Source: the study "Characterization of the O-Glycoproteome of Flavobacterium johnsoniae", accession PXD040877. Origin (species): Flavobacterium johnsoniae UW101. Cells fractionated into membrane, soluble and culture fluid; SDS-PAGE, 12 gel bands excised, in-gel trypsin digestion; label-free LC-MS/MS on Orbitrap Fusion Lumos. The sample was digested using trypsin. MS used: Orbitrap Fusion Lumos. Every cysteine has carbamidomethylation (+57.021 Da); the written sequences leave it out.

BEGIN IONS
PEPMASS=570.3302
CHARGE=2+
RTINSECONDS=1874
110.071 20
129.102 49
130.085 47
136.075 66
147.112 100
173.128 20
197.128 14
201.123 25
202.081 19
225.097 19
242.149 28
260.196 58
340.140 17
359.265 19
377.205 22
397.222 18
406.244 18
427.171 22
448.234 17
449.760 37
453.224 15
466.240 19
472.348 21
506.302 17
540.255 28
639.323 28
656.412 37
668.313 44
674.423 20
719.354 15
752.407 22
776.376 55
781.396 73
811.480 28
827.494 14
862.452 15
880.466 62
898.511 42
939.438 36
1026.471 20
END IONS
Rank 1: GALSHW(ox)IVIK
Posterior probability: 0.90
Runners-up: -
PTMs: oxidation on W6; Calculated mass: 1138.6499 Da; Precursor error: -3.5 ppm; Explained intensity: 71%; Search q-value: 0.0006; Species: Flavobacterium johnsoniae; Precursor neutral mass: 1138.646 Da; Stretches of unproven order: G1-A2
Fragment assignments: y1 147.112 | b7 781.396 | b8 880.466 | y2 260.196 | y1-H2O 129.102 | y1-NH3 130.085 | b6 668.313 | y7 898.511 | y7^2+ 449.760 | LSHW(ox) internal 540.255 | y6 811.480 | b3 242.149 | LS internal 201.123 | SHW(ox) internal 427.171 | y4 472.348 | y5 674.423 | LS-CO internal 173.128 | immonium H 110.071 | y3 359.265 | b5 466.240 | SH internal 225.097 | y6^2+ 406.244 | b5-H2O 448.234 | HW(ox) internal 340.140 | y8^2+ 506.302 | HW(ox)I internal 453.224 | b8-H2O 862.452